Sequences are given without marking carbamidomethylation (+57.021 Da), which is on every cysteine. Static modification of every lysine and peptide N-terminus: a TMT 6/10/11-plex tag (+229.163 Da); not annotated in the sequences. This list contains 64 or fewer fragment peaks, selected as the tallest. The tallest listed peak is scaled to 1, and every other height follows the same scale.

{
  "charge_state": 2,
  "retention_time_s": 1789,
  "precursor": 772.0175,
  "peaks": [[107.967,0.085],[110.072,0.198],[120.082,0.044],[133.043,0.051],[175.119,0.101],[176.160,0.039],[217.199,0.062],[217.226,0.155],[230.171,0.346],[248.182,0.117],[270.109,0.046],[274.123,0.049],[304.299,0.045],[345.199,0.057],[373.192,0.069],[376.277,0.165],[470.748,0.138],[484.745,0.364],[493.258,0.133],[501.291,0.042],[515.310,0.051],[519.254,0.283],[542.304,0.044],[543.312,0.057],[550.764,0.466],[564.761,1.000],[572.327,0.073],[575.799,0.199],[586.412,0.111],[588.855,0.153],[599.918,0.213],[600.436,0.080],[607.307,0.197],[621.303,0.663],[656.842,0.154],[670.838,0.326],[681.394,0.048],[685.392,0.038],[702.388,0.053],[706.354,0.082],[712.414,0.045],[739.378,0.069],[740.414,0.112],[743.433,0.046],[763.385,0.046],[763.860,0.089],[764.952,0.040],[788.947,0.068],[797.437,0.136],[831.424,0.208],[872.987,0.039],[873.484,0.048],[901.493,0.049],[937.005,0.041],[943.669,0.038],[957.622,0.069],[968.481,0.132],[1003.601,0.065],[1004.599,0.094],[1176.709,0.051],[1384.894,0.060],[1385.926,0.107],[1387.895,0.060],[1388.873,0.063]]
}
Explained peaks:
376.277 y1
586.412 y3
943.669 y4
599.918 y7++
345.199 b1
501.291 b3
957.622 b5
230.171 cleaved tag
Candidates, best first:
- DGVVKPLK (prob. 0.90)
Chemical formula: C63[13C]12H130N13[15N]3O17
Explained intensity: 12%
Source protein: Fatty acid synthase (Fasn, P12785)
Species: Rattus norvegicus
Observed mass: 1542.020 Da

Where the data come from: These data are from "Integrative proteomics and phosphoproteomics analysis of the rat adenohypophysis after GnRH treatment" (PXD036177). Sample: Rattus norvegicus. Conditions of this sample: material: adenohypophysis; multiplexed conditions: negative control and GnRH (gonadorelin) treated. Digestion enzyme: trypsin. The instrument in this experiment was Q Exactive HF; ions were fragmented by HCD.